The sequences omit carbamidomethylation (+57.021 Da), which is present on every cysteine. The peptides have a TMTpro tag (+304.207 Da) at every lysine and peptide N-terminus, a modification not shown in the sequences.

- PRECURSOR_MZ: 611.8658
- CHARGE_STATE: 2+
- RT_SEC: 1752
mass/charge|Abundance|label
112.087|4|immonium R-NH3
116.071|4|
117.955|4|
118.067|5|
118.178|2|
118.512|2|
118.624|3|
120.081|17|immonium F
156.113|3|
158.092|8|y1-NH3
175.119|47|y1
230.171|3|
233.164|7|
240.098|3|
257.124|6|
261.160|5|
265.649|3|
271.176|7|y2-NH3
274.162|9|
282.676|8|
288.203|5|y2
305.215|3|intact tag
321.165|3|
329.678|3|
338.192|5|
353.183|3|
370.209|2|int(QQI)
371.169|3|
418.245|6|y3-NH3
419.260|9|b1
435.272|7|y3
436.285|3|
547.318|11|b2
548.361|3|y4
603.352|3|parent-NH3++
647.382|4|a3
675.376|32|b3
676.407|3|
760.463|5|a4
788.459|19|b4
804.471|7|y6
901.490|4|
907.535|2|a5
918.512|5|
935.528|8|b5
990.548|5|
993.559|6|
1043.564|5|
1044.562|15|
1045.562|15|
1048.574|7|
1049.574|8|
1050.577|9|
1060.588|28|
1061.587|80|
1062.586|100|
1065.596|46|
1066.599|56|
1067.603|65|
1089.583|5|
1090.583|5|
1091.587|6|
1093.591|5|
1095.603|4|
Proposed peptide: NQQIFLR, very strong
Modified residues: only the fixed ones; Molecular formula: C49[13C]7H92N14[15N]2O14; Monoisotopic mass: 1221.7154 Da; Cleavages seen: 6 of 6; Source protein: Growth factor receptor-bound protein 2 (GRB2, P62993); Location: 143-149; Species: Homo sapiens

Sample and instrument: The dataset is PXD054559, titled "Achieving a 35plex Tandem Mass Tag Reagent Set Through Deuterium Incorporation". This one is from Homo sapiens. Recorded for this sample: material: cells. Proteins were proteolysed with trypsin. The peptide ions were fragmented by HCD.